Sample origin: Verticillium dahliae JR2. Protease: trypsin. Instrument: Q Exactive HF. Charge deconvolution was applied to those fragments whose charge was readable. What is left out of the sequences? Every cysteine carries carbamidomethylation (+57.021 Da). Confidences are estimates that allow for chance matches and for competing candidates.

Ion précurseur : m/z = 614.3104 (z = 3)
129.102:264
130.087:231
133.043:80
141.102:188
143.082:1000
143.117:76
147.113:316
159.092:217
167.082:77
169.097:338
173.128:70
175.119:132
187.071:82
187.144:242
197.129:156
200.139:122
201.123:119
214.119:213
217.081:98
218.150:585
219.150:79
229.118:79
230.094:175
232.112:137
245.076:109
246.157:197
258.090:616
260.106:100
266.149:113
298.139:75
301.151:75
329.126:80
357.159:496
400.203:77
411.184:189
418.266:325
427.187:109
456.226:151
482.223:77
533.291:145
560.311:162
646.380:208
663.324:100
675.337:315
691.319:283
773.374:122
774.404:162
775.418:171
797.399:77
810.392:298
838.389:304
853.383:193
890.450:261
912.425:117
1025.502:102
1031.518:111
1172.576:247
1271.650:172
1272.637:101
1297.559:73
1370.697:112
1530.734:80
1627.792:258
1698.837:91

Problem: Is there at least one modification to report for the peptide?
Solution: Yes, this peptide carries cyclisation to pyroglutamate on the N-terminus.

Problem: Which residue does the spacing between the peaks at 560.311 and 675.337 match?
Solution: The gap is 115.026, which matches aspartate (D), residue mass 115.027.

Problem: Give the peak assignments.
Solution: 175.119 y1, 560.311 y5, 675.337 y6, 774.404 y7, 1031.518 y9, 773.374 y14++, 411.184 b4, 482.223 b5, 810.392 b8, 197.129 a2, 159.092 Imm-W

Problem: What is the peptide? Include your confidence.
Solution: (pyro)-QIADAVTQAWVDGQSLR, very high